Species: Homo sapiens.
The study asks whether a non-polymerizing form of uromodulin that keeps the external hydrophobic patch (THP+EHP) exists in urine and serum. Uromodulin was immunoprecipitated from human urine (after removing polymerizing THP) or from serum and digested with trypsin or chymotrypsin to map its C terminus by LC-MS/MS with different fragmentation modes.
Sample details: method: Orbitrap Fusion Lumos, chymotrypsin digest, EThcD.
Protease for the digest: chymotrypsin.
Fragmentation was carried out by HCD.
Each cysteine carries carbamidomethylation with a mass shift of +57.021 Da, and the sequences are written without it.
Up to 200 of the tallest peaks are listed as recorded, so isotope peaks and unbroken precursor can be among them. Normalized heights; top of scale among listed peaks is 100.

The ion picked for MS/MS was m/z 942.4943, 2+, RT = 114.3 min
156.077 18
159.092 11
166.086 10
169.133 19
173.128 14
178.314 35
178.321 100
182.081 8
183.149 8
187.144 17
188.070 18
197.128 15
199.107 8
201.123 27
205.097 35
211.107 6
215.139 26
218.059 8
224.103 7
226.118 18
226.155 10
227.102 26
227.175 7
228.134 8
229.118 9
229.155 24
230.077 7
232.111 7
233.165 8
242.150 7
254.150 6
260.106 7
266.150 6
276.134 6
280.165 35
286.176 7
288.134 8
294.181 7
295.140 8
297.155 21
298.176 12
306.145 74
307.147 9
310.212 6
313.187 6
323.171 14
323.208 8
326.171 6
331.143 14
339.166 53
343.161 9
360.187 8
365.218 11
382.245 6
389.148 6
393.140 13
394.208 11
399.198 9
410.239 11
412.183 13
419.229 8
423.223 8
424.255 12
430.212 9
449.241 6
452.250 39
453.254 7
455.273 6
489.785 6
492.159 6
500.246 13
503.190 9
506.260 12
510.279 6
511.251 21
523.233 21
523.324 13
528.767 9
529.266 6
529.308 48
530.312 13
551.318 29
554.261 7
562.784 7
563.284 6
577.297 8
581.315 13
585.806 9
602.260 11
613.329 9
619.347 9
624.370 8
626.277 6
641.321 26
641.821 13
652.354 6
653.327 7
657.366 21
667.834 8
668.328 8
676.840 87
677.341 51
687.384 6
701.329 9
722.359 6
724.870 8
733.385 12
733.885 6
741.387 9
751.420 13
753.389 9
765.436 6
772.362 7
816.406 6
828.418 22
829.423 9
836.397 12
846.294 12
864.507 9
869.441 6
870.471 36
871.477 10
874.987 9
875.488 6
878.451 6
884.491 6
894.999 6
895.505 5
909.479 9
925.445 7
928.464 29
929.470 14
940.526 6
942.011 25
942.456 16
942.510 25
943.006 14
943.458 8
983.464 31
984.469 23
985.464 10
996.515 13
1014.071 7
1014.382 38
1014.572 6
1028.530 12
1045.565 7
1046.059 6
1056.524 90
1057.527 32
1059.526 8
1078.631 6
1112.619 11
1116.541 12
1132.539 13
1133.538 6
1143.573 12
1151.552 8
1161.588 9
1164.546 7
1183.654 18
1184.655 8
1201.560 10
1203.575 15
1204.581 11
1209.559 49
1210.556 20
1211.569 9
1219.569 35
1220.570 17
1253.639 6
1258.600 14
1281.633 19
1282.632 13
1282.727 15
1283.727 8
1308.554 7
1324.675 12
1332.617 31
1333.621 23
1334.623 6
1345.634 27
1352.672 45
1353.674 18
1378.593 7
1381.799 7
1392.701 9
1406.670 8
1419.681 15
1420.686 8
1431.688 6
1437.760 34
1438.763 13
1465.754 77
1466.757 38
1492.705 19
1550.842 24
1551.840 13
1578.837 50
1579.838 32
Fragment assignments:
b9: 1056.52
b12^2+: 676.84
b13: 1465.75
y2: 306.15
b12^2+ M+1: 677.34
b14: 1578.84
b12: 1352.67
b13 M+1: 1466.76
y1: 205.10
a13: 1437.76
b14 M+1: 1579.84
b9 M+1: 1057.53
b8: 928.46
a2: 201.12
b11^2+: 641.32
a14: 1550.84
internal-PQA: 297.16
b11: 1281.63
b12 M+1: 1353.67
y10: 1183.65
y11: 1282.73
b8 M+1: 929.47
internal-PQAII: 523.32
a13 M+1: 1438.76
b11^2+ M+1: 641.82
b11 M+1: 1282.63
a14 M+1: 1551.84
a9: 1028.53
b13^2+: 733.39
a12: 1324.68
internal-PQAI: 410.24
y9: 1112.62
b5: 602.26
immonium W: 159.09
b4: 503.19
internal-CVVA: 430.21
b2: 229.12
b3: 343.16
b6: 701.33
b9^2+: 528.77
y2 M+1: 307.15
b12-NH3^2+: 668.33
b13-NH3^2+: 724.87
b10^2+: 577.30
y10 M+1: 1184.66
internal-PQAIIT: 624.37
y3: 419.23
y11 M+1: 1283.73
y2-H2O: 288.13
b12-H2O^2+: 667.83
b7: 772.36
internal-ARQP: 453.25
y12: 1381.80
internal-QAI: 313.19
a11: 1253.64
internal-VARQ: 455.27
b2-H2O: 211.11
b13^2+ M+1: 733.89
internal-RQPQ: 510.28
b9^2+ M+1: 529.27
Best candidate: DLNCVVARQPQAIITW [99%]
Monoisotopic mass: 1882.9724 Da
Mass error: +0.9 ppm
Matched intensity: 38%
Protein match: Basement membrane-specific heparan sulfate proteoglycan core protein (HSPG2, P98160)
Location: 2648-2663
Organism: Homo sapiens